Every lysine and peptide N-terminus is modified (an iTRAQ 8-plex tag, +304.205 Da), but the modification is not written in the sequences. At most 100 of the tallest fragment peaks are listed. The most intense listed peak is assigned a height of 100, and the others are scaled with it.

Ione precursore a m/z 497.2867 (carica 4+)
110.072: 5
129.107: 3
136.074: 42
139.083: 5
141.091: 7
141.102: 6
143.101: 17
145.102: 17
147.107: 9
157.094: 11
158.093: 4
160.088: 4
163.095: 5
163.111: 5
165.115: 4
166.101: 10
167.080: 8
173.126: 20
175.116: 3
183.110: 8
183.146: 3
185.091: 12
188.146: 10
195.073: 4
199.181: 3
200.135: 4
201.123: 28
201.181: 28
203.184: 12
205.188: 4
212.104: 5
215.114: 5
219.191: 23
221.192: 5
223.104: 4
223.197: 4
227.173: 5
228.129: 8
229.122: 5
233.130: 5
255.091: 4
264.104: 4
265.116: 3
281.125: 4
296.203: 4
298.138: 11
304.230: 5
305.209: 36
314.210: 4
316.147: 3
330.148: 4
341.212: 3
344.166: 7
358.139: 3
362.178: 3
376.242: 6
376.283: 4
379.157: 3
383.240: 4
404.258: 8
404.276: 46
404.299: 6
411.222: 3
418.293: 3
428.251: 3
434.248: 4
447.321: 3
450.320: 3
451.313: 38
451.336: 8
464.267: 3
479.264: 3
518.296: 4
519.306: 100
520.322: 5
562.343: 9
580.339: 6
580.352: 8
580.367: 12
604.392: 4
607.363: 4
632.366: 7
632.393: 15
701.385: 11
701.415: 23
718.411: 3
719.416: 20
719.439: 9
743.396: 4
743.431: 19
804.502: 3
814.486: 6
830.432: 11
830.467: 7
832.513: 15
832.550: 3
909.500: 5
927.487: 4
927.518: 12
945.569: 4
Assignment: VDISILNPSYEK
Estimated probability: 99%
Modified residues: only the fixed ones | Calculated mass: 1985.1295 Da | Precursor mass error: -5.9 ppm | Share of listed intensity explained: 46% | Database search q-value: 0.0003 | From protein: Transposase (TEU_11575, A0A097QWQ9) | Protein positions: 327-338 | Observed mass: 1985.118 Da
Ion assignments:
y1	451.313
y2	580.367
y3	743.431
y4	830.467
y5	927.518
y5++	464.267
b1	404.276
b2	519.306
b3	632.393
b4	719.416
b5	832.513
y2-H2O	562.343
y5-H2O	909.500
b4-H2O	701.415
b5-H2O	814.486
a1	376.283
a3	604.392
int PS	185.091
int IS	201.123
int NP	212.104
int DI	229.122
int ISI	314.210
int SILN	428.251
Y immonium	136.074

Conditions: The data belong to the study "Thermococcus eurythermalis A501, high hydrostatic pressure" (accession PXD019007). Sample origin: Thermococcus eurythermalis. Conditions of this sample: strain: A501; material: cells; medium: Thermococcales rich medium; genome: CP008887-CP008888. For digestion, trypsin was used. The instrument used was TripleTOF 5600.